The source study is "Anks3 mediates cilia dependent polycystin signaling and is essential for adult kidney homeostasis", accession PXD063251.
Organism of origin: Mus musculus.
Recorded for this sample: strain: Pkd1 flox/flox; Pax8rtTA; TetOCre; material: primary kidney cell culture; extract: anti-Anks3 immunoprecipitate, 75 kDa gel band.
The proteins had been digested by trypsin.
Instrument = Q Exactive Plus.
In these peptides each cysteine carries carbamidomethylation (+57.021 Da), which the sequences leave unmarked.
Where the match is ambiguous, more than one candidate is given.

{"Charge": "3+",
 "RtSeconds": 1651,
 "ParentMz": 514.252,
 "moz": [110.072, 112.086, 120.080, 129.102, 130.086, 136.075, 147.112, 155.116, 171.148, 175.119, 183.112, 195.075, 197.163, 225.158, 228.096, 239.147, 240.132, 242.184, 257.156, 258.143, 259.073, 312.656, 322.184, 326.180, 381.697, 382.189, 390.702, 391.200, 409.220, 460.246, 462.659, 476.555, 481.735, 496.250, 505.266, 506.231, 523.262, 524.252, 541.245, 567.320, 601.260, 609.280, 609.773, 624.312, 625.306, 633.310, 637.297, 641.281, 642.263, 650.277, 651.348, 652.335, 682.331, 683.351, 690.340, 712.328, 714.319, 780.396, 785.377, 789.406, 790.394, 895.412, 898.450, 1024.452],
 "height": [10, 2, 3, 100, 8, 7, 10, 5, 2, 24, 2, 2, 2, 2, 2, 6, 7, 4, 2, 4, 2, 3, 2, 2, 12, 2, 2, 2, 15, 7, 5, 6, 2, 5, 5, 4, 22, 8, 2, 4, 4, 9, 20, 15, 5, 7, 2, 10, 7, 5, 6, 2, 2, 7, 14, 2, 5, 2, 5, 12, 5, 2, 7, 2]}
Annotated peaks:
175.12  y1
322.18  y2
409.22  y3
523.26  y4
651.35  y5
326.18  y5++
780.40  y6
390.70  y6++
895.41  y7
1024.45  y8
650.28  y10++
714.32  y11++
476.56  y11+++
242.18  b2
391.20  y3-H2O
506.23  y4-NH3
381.70  y6-H2O++
382.19  y6-NH3++
641.28  y10-H2O++
682.33  y11-CH4SO++
225.16  b2-NH3
112.09  imm. R-NH3
120.08  imm. F
Putative IDs:
1) LKQM[+15.9949]EDEKNSFR	0.99
Theoretical neutral mass: 1539.7351 Da; Backbone bonds with an ion: 10 of 11; Source protein: Myosin-9 (Myh9, Q8VDD5); Residues: 1331-1342; Precursor neutral mass: 1539.734 Da; Residues whose order the peaks leave open: Q3-M4